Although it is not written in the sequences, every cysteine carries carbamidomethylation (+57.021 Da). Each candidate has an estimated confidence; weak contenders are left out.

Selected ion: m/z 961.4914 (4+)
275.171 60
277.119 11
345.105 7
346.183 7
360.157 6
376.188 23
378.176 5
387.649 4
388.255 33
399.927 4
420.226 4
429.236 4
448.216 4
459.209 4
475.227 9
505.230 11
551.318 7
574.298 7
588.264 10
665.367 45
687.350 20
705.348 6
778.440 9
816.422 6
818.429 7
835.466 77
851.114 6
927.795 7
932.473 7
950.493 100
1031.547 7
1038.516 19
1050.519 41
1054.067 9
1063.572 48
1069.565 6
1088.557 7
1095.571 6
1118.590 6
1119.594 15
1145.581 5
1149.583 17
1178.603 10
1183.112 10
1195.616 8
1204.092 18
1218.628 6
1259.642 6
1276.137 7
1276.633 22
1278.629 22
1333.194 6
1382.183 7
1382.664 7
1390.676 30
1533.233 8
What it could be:
1) DLFETVLNVEKPKHELTIEEADNDLDGLNYLAGK 0.99
Theoretical neutral mass: 3841.9262 Da; Source protein: Glucose-6-phosphate isomerase (pgi, P80860); Residues: 323-356; Protein's organism: Bacillus subtilis
Matched peaks:
275.171 60 y3
277.119 11 int(FE)
345.105 7 int(DND)
346.183 7 none
360.157 6 none
376.188 23 b3
378.176 5 none
387.649 4 none
388.255 33 y4
399.927 4 none
420.226 4 none
429.236 4 none
448.216 4 int(GLNY)
459.209 4 none
475.227 9 none
505.230 11 b4
551.318 7 y5
574.298 7 none
588.264 10 b5-H2O
665.367 45 y6
687.350 20 none
705.348 6 b6
778.440 9 y7
816.422 6 none
818.429 7 b7
835.466 77 y8
851.114 6 b22+++
927.795 7 none
932.473 7 b8
950.493 100 y9
1031.547 7 b9
1038.516 19 none
1050.519 41 none
1054.067 9 b18++
1063.572 48 y10
1069.565 6 none
1088.557 7 none
1095.571 6 none
1118.590 6 b19++
1119.594 15 none
1145.581 5 none
1149.583 17 none
1178.603 10 y11
1183.112 10 b20++
1195.616 8 none
1204.092 18 none
1218.628 6 b21++
1259.642 6 none
1276.137 7 b22++
1276.633 22 none
1278.629 22 none
1333.194 6 b23++
1382.183 7 b24-NH3++
1382.664 7 none
1390.676 30 b24++
1533.233 8 b27++
Probably co-isolated: SLEEGQEVSFEIVEGNR [z=2] - 346.183 is y3, 459.209 is b4, 475.227 is y4, 574.298 is y5, 816.422 is y7, 1050.519 is y9, 1149.583 is y10, 1278.629 is y11

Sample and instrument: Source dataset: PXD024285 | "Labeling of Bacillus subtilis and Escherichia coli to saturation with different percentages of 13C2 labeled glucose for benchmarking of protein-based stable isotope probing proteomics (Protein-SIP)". The study's record names Escherichia coli and Bacillus subtilis subsp. subtilis 6051-HGW. Sample conditions: strain: ATCC 6051; material: cells; medium: Bacillus minimal medium with glucose; treatment: glucose-2-13C labeling; dose: 0% 13C2 glucose (natural abundance). The digesting enzyme was trypsin. Peptides were fragmented with HCD and the spectra were recorded on Q Exactive Plus.